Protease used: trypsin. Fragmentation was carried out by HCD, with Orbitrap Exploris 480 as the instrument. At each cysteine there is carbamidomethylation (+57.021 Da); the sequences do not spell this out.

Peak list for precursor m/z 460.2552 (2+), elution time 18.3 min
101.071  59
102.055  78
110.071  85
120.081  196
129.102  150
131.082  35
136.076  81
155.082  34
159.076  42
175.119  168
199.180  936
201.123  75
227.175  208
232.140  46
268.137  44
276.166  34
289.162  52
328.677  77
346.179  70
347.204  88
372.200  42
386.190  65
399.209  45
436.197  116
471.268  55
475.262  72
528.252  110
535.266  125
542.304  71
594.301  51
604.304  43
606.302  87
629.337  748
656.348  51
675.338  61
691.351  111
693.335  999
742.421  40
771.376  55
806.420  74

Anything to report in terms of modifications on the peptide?
Yes, the peptide bears oxidation on M6.

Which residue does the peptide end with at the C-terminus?
R, that is, arginine.

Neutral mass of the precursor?
It comes to 918.496 Da, via (m/z − 1.00728) × 2.

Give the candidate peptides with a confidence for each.
#1 LISAVM[Oxidation]GGR (confidence 0.99)

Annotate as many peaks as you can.
131.082  int(SA-CO)
159.076  int(SA)
175.119  y1
199.180  a2
201.123  int(IS)
227.175  b2
232.140  y2
268.137  y5++
289.162  y3
372.200  y4-CH4SO
436.197  y4
471.268  y5-CH4SO
535.266  y5
542.304  y6-CH4SO
606.302  y6
629.337  y7-CH4SO
693.335  y7
742.421  y8-CH4SO
806.420  y8

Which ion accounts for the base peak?
m/z 693.335 is identified as y7, representing the last 7 residues (SAVMGGR), charge 1+.

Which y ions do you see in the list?
y1, y2, y3, y4, y5, y6, y7 and y8.